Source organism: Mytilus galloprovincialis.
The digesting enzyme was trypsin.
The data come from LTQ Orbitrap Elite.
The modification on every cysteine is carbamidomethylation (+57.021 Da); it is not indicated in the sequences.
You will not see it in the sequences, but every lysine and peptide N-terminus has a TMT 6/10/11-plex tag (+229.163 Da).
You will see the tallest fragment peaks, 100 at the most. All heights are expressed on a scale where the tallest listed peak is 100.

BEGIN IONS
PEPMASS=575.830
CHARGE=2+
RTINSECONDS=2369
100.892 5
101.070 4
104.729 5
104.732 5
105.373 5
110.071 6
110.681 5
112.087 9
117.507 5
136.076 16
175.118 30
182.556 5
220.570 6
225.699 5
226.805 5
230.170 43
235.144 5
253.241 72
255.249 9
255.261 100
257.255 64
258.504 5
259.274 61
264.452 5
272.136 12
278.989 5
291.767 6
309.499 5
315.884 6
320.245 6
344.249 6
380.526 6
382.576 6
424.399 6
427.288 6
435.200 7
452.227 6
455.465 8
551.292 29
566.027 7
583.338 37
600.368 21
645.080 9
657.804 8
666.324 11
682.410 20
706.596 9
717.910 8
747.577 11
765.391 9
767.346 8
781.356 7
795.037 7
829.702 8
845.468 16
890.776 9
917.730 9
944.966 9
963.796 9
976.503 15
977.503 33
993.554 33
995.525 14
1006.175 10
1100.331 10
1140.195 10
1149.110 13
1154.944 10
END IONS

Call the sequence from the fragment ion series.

Taking the precursor at m/z 575.830 with its charge of 2+, we get a neutral mass of 1149.645 Da.

y ladder, starting at 19.018 for water plus a proton, read from the C-terminus:
y1 175.118: +156.100 = R
y3 452.227: +277.109 = a gap that could be N + Y
y4 551.292: +99.065 = V
y5 666.324: +115.032 = D
y6 765.391: +99.067 = V
Last y ion to whole peptide (MH+): 385.26 = R with the terminal +229.16

Reading, N- to C-terminus: RVDV<277.109>R (unresolved stretches are given as masses).

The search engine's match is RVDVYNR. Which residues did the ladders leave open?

Gap 277.109 -> YN (277.106)
Peptide mass: 1149.646 Da (calculated).

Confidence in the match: 95%
Fragment matches:
immonium R-NH3	112.087
immonium Y	136.076
y(1)	175.118
whole tag	230.170
y(2)-NH3	272.136
y(3)-NH3	435.200
y(3)	452.227
y(4)	551.292
b(3)-NH3	583.338
b(3)	600.368
y(5)	666.324
b(4)-NH3	682.410
y(6)	765.391
b(5)-NH3	845.468